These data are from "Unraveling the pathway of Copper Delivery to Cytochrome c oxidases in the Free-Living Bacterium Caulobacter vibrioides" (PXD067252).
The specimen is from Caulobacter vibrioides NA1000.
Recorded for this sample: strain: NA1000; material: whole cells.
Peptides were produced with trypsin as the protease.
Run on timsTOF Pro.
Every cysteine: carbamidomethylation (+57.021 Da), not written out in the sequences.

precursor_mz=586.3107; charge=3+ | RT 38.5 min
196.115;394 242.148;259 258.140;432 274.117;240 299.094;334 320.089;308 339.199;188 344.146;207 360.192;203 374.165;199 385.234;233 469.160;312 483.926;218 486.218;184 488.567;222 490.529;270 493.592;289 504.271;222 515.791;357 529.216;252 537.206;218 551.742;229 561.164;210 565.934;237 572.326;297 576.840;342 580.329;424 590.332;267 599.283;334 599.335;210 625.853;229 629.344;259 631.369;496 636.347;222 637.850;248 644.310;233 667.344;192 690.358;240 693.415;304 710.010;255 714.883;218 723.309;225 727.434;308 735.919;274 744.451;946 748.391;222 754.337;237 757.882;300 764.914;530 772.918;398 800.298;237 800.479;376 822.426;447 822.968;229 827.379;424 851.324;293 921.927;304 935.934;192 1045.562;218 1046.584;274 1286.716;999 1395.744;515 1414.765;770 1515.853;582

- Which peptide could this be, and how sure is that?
  LDNQQLDWLDKLQK - 99%

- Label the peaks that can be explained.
    258.14 y2-NH3
  599.28 b5
  631.37 y5
  727.43 y6-NH3
  744.45 y6
  764.91 y12^2
  822.43 y13^2
  827.38 b7
  1045.56 y8
  1286.72 y10
  1414.77 y11

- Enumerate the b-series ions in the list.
  b5 and b7.

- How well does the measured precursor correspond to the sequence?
  Theory gives m/z 586.3125; the error is then -3.0 ppm.

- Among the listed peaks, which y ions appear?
  y5, y6, y8, y10, y11, y12 and y13.

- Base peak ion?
  The peak at m/z 1286.716 is assigned to y10, which represents the last 10 residues (QLDWLDKLQK), charge 1+.